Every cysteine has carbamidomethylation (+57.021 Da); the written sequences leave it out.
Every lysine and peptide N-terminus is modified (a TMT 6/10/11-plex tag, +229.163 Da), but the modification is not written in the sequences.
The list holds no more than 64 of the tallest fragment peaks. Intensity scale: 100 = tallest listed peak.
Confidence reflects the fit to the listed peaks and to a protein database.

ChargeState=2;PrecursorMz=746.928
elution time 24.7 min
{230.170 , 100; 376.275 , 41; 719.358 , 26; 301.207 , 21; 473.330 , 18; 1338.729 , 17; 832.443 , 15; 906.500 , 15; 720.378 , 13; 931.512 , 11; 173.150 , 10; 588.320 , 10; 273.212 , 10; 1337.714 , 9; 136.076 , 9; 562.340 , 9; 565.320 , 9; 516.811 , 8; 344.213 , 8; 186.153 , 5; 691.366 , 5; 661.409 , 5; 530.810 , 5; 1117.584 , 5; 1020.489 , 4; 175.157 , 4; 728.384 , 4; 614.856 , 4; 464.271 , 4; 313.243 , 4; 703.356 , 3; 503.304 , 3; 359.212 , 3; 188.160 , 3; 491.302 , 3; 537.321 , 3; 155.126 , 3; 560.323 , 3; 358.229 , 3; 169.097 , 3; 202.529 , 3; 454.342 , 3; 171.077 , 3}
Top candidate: ATEGMIVADK - fairly confident
Explained intensity: 60%
Bonds covered: 7 of 9
Taxon: Danio rerio
Peak identities: 376.275 = y1 +K, 491.302 = y2 +D, 562.340 = y3 +A, 661.409 = y4 +V, 301.207 = b1 +A, 588.320 = b4 +TEG, 719.358 = b5 +M, 832.443 = b6 +I, 931.512 = b7 +V, 1117.584 = b9 +AD, 273.212 = a1, 503.304 = a3, 560.323 = a4, 691.366 = a5, 230.170 = tag ion

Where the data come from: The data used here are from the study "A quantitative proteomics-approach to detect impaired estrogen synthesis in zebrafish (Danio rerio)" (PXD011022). This sample is of Danio rerio origin. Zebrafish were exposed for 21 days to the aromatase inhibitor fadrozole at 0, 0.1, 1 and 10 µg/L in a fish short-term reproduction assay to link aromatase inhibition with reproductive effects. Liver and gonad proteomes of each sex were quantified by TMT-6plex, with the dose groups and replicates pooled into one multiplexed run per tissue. Conditions of this sample: material: testis; time: 21 days exposure. The digestion used trypsin. Instrument used: Q Exactive.